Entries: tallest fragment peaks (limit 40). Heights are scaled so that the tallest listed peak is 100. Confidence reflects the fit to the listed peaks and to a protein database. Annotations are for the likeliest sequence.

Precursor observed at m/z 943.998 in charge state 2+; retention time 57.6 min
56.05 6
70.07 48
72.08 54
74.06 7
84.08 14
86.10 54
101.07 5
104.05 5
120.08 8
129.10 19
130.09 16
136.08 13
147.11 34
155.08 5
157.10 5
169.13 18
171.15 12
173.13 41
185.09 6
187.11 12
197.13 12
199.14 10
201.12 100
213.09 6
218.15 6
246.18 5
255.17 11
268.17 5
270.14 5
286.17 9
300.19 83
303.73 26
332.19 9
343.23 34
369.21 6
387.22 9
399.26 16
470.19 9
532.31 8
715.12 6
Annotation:
| m/z | ion |
|---|---|
| 70.07 | immonium P |
| 72.08 | immonium V |
| 74.06 | immonium T |
| 84.08 | immonium K-NH3 |
| 86.10 | immonium L/I |
| 101.07 | immonium Q |
| 129.10 | y1-H2O |
| 130.09 | y1-NH3 |
| 147.11 | y1 |
| 157.10 | internal SP-CO |
| 171.15 | internal VV-CO |
| 173.13 | a2 |
| 185.09 | internal SP |
| 187.11 | internal VS |
| 199.14 | internal VV |
| 201.12 | b2 |
| 213.09 | internal PD |
| 218.15 | y2 |
| 268.17 | internal VVS-H2O |
| 286.17 | internal VVS |
| 300.19 | b3 |
| 332.19 | y3 |
| 399.26 | b4 |
| 470.19 | internal PDEQ |
| 532.31 | y5 |
Leading candidate: SIVVSPDEQITWSLNAK
Estimated probability: 0.80
Runners-up: none of these 0.20
Precursor neutral mass: 1885.981 Da

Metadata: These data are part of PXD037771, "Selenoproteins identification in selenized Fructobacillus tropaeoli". The sample was sourced from Fructobacillus tropaeoli. Sample conditions: strain: CRL 2034; material: cell-free extract; medium: MRSf; time: 24 h growth; extract: size-exclusion chromatography selenium peak fraction, trypsin digest. enzyme=trypsin. How were the spectra acquired? On Q Exactive HF, using HCD.